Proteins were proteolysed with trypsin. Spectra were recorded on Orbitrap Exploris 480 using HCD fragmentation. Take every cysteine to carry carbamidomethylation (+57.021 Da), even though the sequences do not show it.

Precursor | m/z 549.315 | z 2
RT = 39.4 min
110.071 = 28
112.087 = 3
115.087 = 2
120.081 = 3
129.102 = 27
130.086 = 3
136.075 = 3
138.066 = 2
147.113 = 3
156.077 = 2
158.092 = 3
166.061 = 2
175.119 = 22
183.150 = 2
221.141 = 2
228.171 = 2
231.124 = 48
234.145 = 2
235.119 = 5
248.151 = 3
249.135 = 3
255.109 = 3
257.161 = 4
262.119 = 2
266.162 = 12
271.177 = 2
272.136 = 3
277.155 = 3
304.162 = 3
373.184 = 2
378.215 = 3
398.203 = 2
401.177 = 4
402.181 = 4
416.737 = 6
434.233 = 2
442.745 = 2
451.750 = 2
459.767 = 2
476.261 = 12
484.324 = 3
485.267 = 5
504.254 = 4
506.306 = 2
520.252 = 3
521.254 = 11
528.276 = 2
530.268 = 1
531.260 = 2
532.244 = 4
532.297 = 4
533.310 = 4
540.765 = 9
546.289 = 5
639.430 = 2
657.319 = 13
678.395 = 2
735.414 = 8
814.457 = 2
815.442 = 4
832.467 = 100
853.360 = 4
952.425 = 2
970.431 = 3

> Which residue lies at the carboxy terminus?
Arginine (R)

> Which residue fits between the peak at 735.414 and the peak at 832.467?
That is a gap of 97.053, so it matches proline (P) (residue mass 97.053).

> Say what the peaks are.
175.119 y1 +R | 506.306 y4 +AFL | 678.395 y6 +TA | 735.414 y7 +G | 832.467 y8 +P | 416.737 y8^2+ | 485.267 y9^2+ +H | 266.162 b2 +KH | 158.092 y1-17 | 271.177 y2-17 | 814.457 y8-18 | 815.442 y8-17 | 476.261 y9-18^2+ | 248.151 b2-18 | 249.135 b2-17 | 504.254 b5-17 | 235.119 internal HP | 398.203 internal PGTAA | 110.071 Imm-H | 112.087 Imm-R-17 | 120.081 Imm-F

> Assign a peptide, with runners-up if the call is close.
#1 KHPGTAAFLR, probability 0.99

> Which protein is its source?
MerR family transcriptional regulator (GQ588_08335, A0A857DJ51), residues 243 to 252.

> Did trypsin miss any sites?
1 missed, following K1.

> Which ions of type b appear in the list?
b2.

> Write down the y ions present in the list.
y1, y4, y6, y7, y8 and y9.